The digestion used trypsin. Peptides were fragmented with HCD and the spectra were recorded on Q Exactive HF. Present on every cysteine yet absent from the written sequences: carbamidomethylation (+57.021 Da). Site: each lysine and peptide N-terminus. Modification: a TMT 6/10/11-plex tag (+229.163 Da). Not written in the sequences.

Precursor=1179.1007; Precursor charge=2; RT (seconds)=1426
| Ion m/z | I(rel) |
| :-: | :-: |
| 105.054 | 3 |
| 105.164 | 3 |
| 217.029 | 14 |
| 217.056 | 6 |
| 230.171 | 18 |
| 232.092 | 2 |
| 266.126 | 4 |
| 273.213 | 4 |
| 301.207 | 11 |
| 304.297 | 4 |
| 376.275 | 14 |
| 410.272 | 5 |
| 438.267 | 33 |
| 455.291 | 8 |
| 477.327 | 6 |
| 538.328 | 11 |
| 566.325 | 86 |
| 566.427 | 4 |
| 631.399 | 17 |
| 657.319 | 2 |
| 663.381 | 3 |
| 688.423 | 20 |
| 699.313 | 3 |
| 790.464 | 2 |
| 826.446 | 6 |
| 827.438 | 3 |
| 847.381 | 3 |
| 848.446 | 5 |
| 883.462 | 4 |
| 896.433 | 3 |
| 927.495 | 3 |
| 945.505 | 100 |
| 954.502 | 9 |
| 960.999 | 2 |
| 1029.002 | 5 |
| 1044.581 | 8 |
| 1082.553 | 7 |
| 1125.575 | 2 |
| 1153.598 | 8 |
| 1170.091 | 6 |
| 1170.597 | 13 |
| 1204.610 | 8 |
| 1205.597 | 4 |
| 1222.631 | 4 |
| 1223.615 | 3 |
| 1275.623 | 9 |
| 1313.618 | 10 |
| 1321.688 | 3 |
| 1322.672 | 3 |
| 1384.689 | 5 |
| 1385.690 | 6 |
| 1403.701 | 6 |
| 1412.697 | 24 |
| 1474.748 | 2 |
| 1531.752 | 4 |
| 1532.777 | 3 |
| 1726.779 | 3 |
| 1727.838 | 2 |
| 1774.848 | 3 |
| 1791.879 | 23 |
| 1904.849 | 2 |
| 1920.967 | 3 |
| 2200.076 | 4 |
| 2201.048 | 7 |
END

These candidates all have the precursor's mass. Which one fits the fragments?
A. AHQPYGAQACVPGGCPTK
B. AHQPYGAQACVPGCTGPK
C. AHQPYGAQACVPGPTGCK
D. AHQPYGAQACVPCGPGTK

D: AHQPYGAQACVPCGPGTK.

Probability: 0.99
Matched peaks:
- y7, 945.505
- b3, 566.325
- b2, 438.267
- b11, 1412.697
- y15, 1791.879
- y5, 688.423
- cleaved tag, 230.171
- y4, 631.399
- y1, 376.275
- parent-NH3^2+, 1170.597
- b1, 301.207
- a3, 538.328
- b10, 1313.618
- b7, 954.502
- y10, 1275.623
- y9, 1204.610
- y8, 1044.581
- b9, 1153.598
- b8, 1082.553
- b5, 826.446
- y11, 1403.701
- y2, 477.327
- parent-H2O^2+, 1170.091
- y11-H2O, 1385.690
- a2, 410.272
- y17^2+, 1029.002
- y6, 848.446
- b6, 883.462
- y13, 1531.752
- int. HQ, 266.126
- a1, 273.213
- y7-H2O, 927.495
- b4, 663.381
- y15-NH3, 1774.848
- b14, 1726.779
- y15^2+, 896.433
- b10^2+, 657.319
- y12, 1474.748